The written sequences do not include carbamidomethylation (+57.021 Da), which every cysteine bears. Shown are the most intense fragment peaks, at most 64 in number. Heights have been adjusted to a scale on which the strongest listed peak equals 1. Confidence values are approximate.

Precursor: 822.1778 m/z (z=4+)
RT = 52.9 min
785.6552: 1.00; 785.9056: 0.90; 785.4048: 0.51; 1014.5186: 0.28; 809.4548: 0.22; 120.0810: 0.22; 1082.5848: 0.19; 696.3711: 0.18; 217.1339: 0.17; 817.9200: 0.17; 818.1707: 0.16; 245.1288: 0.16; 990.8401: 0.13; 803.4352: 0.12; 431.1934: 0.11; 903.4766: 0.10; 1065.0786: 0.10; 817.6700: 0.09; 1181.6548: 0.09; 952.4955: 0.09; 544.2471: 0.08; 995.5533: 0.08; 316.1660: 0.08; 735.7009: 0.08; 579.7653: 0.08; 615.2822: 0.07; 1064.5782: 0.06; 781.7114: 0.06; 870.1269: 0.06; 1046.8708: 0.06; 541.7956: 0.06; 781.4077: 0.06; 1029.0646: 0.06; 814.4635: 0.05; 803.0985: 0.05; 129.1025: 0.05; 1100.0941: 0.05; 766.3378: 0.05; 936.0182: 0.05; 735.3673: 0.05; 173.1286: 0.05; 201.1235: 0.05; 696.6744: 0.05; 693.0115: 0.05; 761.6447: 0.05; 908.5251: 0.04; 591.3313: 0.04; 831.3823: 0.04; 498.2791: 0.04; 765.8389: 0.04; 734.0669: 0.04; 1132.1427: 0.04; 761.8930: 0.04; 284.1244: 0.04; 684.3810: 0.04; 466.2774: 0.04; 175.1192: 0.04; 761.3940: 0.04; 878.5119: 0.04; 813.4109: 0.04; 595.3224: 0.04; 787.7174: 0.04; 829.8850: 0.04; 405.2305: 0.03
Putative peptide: FPADFTAEAHAAWDKFLSVVSSVLTEKYR
P(correct): 99%
Elemental formula: C153H225N37O44
Share of listed intensity explained: 91%
Cleavages seen: 22 of 28
Source protein: Hemoglobin subunit zeta (HBZ, P02008)
Protein positions: 114-142
Neutral mass: 3284.682 Da
Peak labels: {"785.6552": "y28^4 iso1", "785.9056": "y28^4 iso2", "785.4048": "y28^4", "1014.5186": "y27^3", "809.4548": "y6", "120.0810": "imm(F)", "1082.5848": "y9", "696.3711": "y5", "217.1339": "a2", "817.9200": "prec-NH3^4", "818.1707": "prec-NH3^4 iso1", "245.1288": "b2", "990.8401": "y26^3", "803.4352": "y21^3 iso1", "431.1934": "b4", "903.4766": "y24^3", "1065.0786": "y18^2 iso1", "817.6700": "prec-H2O^4", "1181.6548": "y10", "952.4955": "y25^3", "544.2471": "b10^2", "995.5533": "y8", "316.1660": "b3", "735.7009": "b20^3 iso1", "579.7653": "b11^2", "615.2822": "b12^2", "1064.5782": "y18^2", "1046.8708": "y28^3", "541.7956": "y9^2", "1029.0646": "y17^2", "814.4635": "y14^2", "803.0985": "y21^3", "1100.0941": "y19^2", "766.3378": "b14^2 iso1", "936.0182": "y16^2", "735.3673": "b20^3", "173.1286": "internal LS-CO", "201.1235": "internal LS", "908.5251": "y7", "591.3313": "y10^2", "498.2791": "y8^2", "765.8389": "b14^2", "284.1244": "internal PAD", "684.3810": "y12^2", "466.2774": "y3", "175.1192": "y1", "878.5119": "y15^2", "595.3224": "y4", "829.8850": "b15^2", "405.2305": "y6^2"}

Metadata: The sample under study is from Homo sapiens. Sample details: clinical group: histologically normal; time: fetal; material: ovary; extract: basic reversed-phase peptide fractionation; method: basic reversed-phase fractionation, LTQ Orbitrap Velos; fraction: 04. Digestion of the proteins employed trypsin. The experiment used HCD for fragmentation.